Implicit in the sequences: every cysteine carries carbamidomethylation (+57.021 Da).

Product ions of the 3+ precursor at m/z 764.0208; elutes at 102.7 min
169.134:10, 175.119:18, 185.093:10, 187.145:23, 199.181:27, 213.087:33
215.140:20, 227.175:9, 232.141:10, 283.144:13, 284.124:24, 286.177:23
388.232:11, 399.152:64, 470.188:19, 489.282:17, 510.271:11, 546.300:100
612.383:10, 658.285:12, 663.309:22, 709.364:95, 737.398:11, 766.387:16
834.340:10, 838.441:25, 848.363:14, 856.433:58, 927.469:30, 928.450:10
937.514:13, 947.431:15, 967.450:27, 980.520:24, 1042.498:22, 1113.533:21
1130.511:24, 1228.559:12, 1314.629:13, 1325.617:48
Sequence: MSDAFGGLSVPDADAFYGTVNR
Assignment confidence: 99%
Modified residues: none
Molecular formula: C100H148N26O34S
Calculated monoisotopic mass: 2289.0372 Da
Residues whose order the peaks leave open: M1-V10, V20-N21
Annotation: 175.119 (y(1)); 388.232 (y(3)); 489.282 (y(4)); 546.300 (y(5)); 709.364 (y(6)); 856.433 (y(7)); 927.469 (y(8)); 1042.498 (y(9)); 1113.533 (y(10)); 1228.559 (y(11)); 1325.617 (y(12)); 663.309 (y(12)++); 848.363 (b(9)-H2O); 947.431 (b(10)-H2O); 185.093 (int. PD-CO); 213.087 (int. PD); 284.124 (int. PDA); 399.152 (int. PDAD); 470.188 (int. PDADA)
Probably co-isolated: TIALYGDYTLADGR/2 at m/z 764.89, with 215.140 (b(2)); 232.141 (y(2)); 286.177 (b(3)); 967.450 (y(9)); 1130.511 (y(10)); 1314.629 (y(12))

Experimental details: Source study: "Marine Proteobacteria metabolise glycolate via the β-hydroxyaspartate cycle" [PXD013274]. Species: Paracoccus denitrificans PD1222. Proteins were cut into peptides with trypsin. Data acquired on Q Exactive.